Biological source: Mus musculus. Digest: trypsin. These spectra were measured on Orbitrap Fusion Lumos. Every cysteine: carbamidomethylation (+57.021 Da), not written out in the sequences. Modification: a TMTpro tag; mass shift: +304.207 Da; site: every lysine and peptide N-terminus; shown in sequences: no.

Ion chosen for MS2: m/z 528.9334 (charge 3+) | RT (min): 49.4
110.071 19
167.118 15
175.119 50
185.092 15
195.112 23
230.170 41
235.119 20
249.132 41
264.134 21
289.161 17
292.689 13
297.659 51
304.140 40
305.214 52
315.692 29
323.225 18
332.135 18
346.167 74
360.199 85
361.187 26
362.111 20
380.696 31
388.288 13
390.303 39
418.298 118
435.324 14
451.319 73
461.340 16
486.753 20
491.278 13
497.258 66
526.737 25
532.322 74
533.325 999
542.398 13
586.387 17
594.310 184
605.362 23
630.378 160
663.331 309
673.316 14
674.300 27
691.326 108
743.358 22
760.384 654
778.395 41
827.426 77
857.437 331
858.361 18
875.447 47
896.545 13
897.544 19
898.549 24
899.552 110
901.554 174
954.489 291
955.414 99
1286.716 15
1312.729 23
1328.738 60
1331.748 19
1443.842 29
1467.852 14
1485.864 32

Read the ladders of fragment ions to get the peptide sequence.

A neutral mass of 1583.778 Da follows from the precursor at m/z 528.9334 with charge 3+.

Series: y; read from: C-terminus; start: water plus a proton (19.018):
y1 175.119: +156.101 = R
y2 289.161: +114.042 = N
y3 360.199: +71.038 = A
y4 497.258: +137.059 = H
y5 594.310: +97.052 = P
y? 858.361: +264.051 = a stretch of undetermined residues
y? 955.414: +97.053 = P
Taking the last y ion from MH+ leaves 629.37 = a stretch of undetermined residues

Start at 1.007 (a proton) and follow the b series from the N-terminus:
b1 418.298: +417.291 = L/I with the terminal +304.21
b2 533.325: +115.027 = D
b3 630.378: +97.053 = P

What the steps support is LDPP<264.051>PHANR; they leave the rest open. L = Leu or Ile.

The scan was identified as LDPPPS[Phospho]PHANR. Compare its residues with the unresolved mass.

- PS[Phospho]: calculated 264.051, observed 264.051
Its calculated mass is 1583.778 Da, and the precursor gives 1583.778.

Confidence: firm, 99%
Matched peaks: y1 at 175.119 | y2 at 289.161 | y3 at 360.199 | y4 at 497.258 | y4++ at 249.132 | y5 at 594.310 | y5++ at 297.659 | y7 at 858.361 | y8 at 955.414 | y9++ at 526.737 | b1 at 418.298 | b2 at 533.325 | b3 at 630.378 | y6-H3PO4 at 663.331 | y7-H3PO4 at 760.384 | y7-H3PO4++ at 380.696 | y8-H3PO4 at 857.437 | y9-H3PO4 at 954.489 | a1 at 390.303 | internal PP-CO at 167.118 | internal PP at 195.112 | internal PH at 235.119 | internal PPS[Phospho] at 362.111 | imm(H) at 110.071 | intact tag at 305.214